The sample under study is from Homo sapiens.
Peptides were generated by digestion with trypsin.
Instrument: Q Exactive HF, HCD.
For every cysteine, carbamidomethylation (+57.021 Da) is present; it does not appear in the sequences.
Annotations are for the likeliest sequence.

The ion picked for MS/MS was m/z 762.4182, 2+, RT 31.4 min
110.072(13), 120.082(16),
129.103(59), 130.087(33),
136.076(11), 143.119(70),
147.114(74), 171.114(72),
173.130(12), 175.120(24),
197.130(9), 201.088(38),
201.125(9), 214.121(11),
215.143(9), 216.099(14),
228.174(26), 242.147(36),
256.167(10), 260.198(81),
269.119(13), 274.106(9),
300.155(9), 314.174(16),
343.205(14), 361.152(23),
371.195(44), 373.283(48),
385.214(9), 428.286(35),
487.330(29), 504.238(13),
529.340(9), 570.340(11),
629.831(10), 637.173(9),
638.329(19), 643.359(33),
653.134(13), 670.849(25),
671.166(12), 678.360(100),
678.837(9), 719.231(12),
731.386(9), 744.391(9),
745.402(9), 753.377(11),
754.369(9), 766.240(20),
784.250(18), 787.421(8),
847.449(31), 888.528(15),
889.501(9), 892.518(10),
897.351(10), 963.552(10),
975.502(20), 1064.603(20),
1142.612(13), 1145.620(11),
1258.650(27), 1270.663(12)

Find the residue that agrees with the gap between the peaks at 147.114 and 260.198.
The gap is 113.084, which matches leucine or isoleucine (L/I), residue mass 113.084.

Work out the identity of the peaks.
147.114: y1, 260.198: y2, 428.286: y4, 529.340: y5, 892.518: y8, 963.552: y9, 1064.603: y10, 214.121: b2, 361.152: b3, 129.103: y1-H2O, 130.087: y1-NH3, 136.076: Y immonium

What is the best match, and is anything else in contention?
VNM(ox)VTASYITPALK (very strong)

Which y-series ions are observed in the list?
y1, y2, y4, y5, y8, y9 and y10.